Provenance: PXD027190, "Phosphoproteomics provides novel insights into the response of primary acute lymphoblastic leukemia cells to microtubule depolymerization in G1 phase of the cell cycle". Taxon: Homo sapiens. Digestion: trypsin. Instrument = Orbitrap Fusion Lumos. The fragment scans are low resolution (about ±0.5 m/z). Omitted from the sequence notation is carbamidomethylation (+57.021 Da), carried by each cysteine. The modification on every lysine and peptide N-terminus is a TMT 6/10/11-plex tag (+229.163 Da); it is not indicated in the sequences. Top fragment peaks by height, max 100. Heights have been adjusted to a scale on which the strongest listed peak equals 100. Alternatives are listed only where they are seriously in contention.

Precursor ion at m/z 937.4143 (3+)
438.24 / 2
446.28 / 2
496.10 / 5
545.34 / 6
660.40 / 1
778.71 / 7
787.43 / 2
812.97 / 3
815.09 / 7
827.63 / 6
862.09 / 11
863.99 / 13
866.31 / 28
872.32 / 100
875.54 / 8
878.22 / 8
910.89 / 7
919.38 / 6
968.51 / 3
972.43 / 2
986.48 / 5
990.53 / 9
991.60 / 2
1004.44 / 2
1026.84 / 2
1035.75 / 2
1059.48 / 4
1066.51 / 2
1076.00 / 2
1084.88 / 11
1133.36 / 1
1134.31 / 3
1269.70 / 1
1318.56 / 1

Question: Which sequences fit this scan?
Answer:
1) TDRGTDDS[+79.9663]PKDS[+79.9663]QEDLQER: 0.99

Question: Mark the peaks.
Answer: 863.99 is b11^2+, 1084.88 is b15-H3PO4^2+, 862.09 is y12-H3PO4^2+, 990.53 is b7, 875.54 is b6, 815.09 is b11-H3PO4^2+, 910.89 is y12^2+, 919.38 is y13-H3PO4^2+, 545.34 is y4, 986.48 is y8-H3PO4, 1059.48 is b8-H3PO4, 1134.31 is y17-H3PO4^2+, 968.51 is y13^2+, 446.28 is b2, 972.43 is b7-H2O, 438.24 is b6^2+, 991.60 is b7 M+1, 660.40 is y5, 1269.70 is b18-H3PO4^2+